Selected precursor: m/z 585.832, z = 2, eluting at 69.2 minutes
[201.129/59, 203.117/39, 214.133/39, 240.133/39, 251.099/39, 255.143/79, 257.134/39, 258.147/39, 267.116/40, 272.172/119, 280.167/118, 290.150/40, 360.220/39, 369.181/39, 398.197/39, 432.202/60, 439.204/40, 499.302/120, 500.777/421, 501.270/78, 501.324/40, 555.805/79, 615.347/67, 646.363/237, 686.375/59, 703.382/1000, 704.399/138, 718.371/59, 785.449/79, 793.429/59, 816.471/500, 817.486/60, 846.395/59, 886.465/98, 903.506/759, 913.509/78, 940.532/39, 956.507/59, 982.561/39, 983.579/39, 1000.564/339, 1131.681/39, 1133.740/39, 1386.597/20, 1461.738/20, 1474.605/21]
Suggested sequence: GLPSLGFLNPR
ID confidence: 0.99
Could also be: none
Modifications: none; Elemental formula: C54H87N15O14; Theoretical neutral mass: 1169.6557 Da; Matched intensity: 73%; Bond coverage: 8 of 10; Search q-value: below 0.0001; Order not fixed by the main ion series: G1-L2, P10-R11
What each peak is: SLG-H2O internal at 240.133, y2-NH3 at 255.143, SLG internal at 258.147, y2 at 272.172, y3-NH3 at 369.181, y4 at 499.302, y9++ at 500.777, PSLGFL internal at 615.347, y5 at 646.363, y6-NH3 at 686.375, y6 at 703.382, b8 at 785.449, y7 at 816.471, y8-NH3 at 886.465, y8 at 903.506, y9-H2O at 982.561, y9 at 1000.564

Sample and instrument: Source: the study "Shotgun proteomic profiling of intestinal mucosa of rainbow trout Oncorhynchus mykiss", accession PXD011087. Sample: Oncorhynchus mykiss. Sample details: material: posterior intestinal mucosa; treatment: Yersinia ruckeri biotype 2 (A7959-11) bath exposure; time: 3 days post exposure; extract: FASP tryptic digest. The sample was digested using trypsin. Instrument: TripleTOF 5600.